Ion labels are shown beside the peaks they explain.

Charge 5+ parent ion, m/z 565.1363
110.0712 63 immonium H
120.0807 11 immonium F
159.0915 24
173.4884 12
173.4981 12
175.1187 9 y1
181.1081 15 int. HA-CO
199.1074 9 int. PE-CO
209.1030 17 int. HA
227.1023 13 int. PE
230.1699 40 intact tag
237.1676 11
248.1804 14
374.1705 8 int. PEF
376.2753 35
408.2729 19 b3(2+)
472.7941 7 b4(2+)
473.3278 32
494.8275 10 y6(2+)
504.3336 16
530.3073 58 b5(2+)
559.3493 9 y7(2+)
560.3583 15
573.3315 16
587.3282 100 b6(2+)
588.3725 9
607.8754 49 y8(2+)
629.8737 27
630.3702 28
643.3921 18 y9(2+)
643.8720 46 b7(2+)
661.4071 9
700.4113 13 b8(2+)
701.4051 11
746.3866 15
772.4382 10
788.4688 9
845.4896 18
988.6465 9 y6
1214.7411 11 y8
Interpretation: (tmt)-K(tmt)LN(deam)EDNLLHAPEFVIK(tmt)PR - very likely
Mods: a TMT 6/10/11-plex tag on the N-terminus, a TMT 6/10/11-plex tag on K1, deamidation on N3 and a TMT 6/10/11-plex tag on K16; Molecular formula: C121[13C]12H216N29[15N]3O34; Mass error: -0.7 ppm; Explained intensity: 62%; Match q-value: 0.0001; Precursor neutral mass: 2820.645 Da

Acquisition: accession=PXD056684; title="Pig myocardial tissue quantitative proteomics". The analysed material came from Sus scrofa domesticus. Conditions of this sample: strain: Large White; material: myocardial tissue. Enzyme: trypsin. Instrument: Orbitrap Fusion, HCD.